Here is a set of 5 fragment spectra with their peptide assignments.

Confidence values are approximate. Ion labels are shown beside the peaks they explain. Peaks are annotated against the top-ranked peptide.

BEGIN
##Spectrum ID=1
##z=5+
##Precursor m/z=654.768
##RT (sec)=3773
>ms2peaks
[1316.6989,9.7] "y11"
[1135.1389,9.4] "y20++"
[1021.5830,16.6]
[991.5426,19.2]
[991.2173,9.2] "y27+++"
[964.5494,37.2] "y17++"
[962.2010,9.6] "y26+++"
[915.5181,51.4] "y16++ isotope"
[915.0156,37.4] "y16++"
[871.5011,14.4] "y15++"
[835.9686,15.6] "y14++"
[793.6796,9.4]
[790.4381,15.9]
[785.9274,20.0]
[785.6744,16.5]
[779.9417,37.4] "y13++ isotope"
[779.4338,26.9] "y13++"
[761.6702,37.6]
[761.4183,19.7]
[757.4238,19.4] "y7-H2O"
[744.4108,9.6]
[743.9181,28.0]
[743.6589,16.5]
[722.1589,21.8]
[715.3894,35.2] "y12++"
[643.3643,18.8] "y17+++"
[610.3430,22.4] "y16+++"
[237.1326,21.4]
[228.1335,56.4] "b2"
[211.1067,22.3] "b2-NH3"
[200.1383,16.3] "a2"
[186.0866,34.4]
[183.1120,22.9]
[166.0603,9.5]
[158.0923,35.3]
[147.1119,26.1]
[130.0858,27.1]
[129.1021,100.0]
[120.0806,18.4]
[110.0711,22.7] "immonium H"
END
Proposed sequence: INASTDSLAKDLIVSALKLIQYHLTQQTKG, probability 90%
Calculated mass: 3268.8031 Da | Bonds covered: 11 of 29 | From protein: A-kinase anchor protein 4 (AKAP4, Q5JQC9)

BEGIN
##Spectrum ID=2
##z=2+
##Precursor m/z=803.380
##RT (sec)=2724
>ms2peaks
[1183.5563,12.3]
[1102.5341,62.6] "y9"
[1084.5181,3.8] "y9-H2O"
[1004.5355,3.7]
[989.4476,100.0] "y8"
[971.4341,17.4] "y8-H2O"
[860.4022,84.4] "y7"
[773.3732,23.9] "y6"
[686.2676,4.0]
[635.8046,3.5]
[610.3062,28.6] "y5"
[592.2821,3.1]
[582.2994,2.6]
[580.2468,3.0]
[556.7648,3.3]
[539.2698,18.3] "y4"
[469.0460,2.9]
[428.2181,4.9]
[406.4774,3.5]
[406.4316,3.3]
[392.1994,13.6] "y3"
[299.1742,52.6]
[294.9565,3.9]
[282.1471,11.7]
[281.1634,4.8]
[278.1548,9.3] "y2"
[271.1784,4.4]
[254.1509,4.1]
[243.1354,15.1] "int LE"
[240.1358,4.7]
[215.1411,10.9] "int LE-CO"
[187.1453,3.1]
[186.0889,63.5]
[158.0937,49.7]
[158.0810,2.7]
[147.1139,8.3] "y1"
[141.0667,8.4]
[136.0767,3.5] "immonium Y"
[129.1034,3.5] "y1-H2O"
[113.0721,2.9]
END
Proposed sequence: SSKNSLESYAFNMK, probability 90%
Calculated mass: 1604.7505 Da | Bonds covered: 9 of 13 | From protein: Heat shock cognate 71 kDa protein (HSPA8, P11142)

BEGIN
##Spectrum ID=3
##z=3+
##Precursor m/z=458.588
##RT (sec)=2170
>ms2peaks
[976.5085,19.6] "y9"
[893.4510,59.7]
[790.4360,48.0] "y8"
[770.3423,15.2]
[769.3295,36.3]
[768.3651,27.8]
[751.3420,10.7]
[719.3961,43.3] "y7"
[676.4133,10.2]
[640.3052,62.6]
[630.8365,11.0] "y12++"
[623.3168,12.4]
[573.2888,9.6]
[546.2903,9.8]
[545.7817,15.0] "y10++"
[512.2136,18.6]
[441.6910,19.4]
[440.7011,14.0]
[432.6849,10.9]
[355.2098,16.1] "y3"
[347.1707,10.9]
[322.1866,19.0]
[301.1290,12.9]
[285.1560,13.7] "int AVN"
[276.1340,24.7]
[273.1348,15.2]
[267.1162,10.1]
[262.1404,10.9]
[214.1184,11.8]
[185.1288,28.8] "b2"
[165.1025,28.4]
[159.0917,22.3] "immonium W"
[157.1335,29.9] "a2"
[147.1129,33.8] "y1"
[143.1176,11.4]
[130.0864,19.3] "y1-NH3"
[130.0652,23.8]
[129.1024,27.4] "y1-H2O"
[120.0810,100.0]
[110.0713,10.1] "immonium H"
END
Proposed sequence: IAVNWAGGLHHAK, probability 99%
Calculated mass: 1372.7364 Da | Bonds covered: 8 of 12 | From protein: Histone deacetylase 1 (HDAC1, Q13547)

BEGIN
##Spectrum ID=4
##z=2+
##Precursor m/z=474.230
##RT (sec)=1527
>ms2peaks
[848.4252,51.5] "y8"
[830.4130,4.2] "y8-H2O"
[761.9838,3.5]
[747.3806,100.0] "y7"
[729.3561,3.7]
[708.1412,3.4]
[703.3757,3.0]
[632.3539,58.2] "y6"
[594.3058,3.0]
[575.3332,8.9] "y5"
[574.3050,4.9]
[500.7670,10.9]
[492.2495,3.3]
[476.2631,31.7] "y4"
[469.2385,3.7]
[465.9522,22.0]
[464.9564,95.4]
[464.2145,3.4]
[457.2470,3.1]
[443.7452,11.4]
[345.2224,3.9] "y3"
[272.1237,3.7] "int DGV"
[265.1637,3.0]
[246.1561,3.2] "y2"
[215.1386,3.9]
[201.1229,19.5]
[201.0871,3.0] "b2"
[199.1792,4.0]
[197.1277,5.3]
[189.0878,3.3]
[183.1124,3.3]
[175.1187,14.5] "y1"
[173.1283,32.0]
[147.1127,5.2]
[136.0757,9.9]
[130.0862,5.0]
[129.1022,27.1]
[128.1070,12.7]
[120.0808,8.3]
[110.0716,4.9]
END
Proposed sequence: [Acetyl]-GTDGVMVAR, probability 90%
Calculated mass: 946.4542 Da | Bonds covered: 8 of 8 | From protein: tRNA-dihydrouridine(20a/20b) synthase [NAD(P)+]-like (DUS4L, O95620)

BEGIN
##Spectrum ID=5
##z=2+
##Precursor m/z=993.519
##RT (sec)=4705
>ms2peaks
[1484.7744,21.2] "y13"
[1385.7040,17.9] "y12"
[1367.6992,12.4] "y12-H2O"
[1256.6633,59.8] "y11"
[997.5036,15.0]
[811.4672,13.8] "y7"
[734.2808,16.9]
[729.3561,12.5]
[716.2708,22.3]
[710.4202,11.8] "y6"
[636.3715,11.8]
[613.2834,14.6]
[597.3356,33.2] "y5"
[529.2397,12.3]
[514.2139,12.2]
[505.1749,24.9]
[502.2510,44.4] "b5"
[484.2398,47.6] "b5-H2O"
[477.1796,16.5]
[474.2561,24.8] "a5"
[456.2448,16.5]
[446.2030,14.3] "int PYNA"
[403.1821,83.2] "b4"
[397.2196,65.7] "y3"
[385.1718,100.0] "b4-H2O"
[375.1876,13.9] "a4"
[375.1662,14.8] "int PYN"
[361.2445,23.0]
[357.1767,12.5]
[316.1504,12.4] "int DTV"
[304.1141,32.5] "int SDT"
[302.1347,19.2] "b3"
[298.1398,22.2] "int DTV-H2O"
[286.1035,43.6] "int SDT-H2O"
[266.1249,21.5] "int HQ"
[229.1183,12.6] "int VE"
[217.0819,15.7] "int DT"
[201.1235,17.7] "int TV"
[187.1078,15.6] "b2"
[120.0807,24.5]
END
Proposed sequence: VSDTVVEPYNATLSIHQL, probability 99%
Calculated mass: 1985.0106 Da | Bonds covered: 10 of 17 | From protein: Tubulin beta-3 chain (TUBB3, Q13509)

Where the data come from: Source species: Homo sapiens. Fragmented using HCD.